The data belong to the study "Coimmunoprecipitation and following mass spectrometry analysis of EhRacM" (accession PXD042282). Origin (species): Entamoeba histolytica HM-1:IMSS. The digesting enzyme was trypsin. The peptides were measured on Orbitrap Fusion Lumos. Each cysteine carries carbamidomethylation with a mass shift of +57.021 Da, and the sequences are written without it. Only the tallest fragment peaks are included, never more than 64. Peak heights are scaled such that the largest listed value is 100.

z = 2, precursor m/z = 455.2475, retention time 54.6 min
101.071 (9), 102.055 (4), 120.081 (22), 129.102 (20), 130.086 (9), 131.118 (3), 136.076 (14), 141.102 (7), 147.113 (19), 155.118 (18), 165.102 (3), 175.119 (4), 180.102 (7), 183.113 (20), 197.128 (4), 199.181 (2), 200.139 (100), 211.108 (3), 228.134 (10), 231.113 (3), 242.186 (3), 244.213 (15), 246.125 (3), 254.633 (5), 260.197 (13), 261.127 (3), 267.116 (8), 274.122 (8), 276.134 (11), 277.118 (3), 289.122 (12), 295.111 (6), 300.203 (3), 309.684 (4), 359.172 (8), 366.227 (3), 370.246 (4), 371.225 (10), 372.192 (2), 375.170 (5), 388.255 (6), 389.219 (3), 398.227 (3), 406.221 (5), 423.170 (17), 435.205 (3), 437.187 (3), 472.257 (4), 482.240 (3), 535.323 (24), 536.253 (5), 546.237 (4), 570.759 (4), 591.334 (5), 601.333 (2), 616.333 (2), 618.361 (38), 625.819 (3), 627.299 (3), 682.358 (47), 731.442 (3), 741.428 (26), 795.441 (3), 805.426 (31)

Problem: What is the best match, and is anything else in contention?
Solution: NIM[+15.9949]FQLK
Confidence: high

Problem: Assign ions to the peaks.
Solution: 147.113 y1 | 260.197 y2 | 388.255 y3 | 535.323 y4 | 682.358 y5 | 795.441 y6 | 398.227 y6^2 | 228.134 b2 | 375.170 b3 | 129.102 y1-18 | 130.086 y1-17 | 242.186 y2-18 | 370.246 y3-18 | 371.225 y3-17 | 618.361 y5-64 | 731.442 y6-64 | 366.227 y6-64^2 | 211.108 b2-17 | 200.139 a2 | 261.127 int. IM[+15.9949] | 267.116 int. M[+15.9949]F-28 | 276.134 int. FQ | 295.111 int. M[+15.9949]F | 389.219 int. FQL | 423.170 int. M[+15.9949]FQ | 536.253 int. IM[+15.9949]FQ | 101.071 Imm-Q | 120.081 Imm-F

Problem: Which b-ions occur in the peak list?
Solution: b2 and b3.

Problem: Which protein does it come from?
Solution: UDP-glucose:glycoprotein glucosyltransferase, putative (EHI_015280, C4M0W6), residues 834 to 840.

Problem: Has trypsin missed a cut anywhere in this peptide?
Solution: No.